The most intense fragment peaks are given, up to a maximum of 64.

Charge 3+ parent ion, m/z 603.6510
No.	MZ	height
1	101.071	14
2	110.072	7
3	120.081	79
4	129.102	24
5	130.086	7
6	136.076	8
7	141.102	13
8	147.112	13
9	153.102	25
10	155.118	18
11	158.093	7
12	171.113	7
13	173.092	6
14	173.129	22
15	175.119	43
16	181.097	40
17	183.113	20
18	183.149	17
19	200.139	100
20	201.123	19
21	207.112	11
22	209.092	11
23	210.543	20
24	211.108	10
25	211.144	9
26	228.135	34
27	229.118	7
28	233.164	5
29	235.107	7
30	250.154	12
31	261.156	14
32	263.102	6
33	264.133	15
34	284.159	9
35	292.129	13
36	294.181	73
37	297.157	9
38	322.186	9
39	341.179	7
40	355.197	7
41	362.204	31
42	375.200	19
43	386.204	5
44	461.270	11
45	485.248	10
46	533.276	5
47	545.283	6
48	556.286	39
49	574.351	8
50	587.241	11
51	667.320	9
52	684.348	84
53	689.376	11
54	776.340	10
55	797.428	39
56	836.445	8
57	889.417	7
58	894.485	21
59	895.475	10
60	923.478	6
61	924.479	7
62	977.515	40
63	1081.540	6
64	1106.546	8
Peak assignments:
147.112: y1 +K
261.156: y2 +N
362.204: y3 +T
461.270: y4 +V
574.351: y5 +L
689.376: y6 +D
836.445: y7 +F
923.478: y8 +S
1081.540: y10 +GT
228.135: b2 +NI
129.102: y1-H2O
130.086: y1-NH3
173.092: y3-NH3++
211.108: b2-NH3
297.157: b3-H2O
200.139: a2
101.071: immonium Q
120.081: immonium F
924.479: y8 M+1
Call: NISITAQGTSFDLVTNK [very strong, 99%]
Modifications: none
Error: -0.2 ppm
Matched intensity: 33%
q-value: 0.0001
From protein: UDP-N-acetylmuramoyl-L-alanyl-D-glutamate--2,6-diaminopimelate ligase (murE, Q03523)
Residues: 272-288
Taxon: Bacillus subtilis
Neutral mass: 1807.931 Da
Order taken from the database: N1-I2, S3-Q7, G8-T9

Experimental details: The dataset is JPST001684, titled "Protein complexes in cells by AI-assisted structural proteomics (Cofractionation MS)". In terms of species, the sample is from Bacillus subtilis subsp. subtilis str. 168. Sample conditions: strain: 168. Cleaved with trypsin. The mass spectrometer used for acquisition was Q Exactive.